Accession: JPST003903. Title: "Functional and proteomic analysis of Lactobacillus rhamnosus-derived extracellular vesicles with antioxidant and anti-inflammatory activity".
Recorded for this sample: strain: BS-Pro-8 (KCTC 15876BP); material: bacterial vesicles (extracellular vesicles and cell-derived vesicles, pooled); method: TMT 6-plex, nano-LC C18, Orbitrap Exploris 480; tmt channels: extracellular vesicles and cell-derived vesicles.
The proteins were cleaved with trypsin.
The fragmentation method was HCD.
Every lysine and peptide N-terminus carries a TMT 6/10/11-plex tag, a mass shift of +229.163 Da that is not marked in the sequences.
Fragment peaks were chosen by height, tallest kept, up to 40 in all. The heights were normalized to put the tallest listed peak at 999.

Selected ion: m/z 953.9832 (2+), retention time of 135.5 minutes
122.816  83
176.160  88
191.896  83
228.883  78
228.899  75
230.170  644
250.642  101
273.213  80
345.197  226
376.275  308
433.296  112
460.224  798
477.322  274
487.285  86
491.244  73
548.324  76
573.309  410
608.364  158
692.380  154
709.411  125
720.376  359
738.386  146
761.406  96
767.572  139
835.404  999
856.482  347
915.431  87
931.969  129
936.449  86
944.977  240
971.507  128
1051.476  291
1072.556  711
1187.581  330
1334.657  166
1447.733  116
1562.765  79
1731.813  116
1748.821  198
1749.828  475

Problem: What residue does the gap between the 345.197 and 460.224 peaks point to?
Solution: The distance between the peaks is 115.027, which fits the residue mass of aspartate (D), 115.027.

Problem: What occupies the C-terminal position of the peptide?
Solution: K = lysine.

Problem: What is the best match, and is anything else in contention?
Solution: DDLFN[Deamidated]TDFTMTK, probability 99%

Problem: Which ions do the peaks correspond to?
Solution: 230.170: whole tag, 345.197: b1, 376.275: y1, 460.224: b2, 477.322: y2, 573.309: b3, 608.364: y3, 692.380: y4-NH3, 709.411: y4, 720.376: b4, 835.404: b5, 856.482: y5, 936.449: b6, 944.977: parent-H2O++, 971.507: y6, 1051.476: b7, 1072.556: y7, 1187.581: y8, 1334.657: y9, 1447.733: y10, 1562.765: y11

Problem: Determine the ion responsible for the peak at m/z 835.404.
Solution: Peak m/z 835.404 -> b5: the first 5 residues (DDLFN), charge 1+.

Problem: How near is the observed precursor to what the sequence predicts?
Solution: Calculated m/z: 953.9791; error: +4.3 ppm.

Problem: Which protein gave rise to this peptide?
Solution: Aminopeptidase (CYJ91_13175, A0AAP8IZ23), residues 340 to 351 (other genes whose proteins hold it: 2).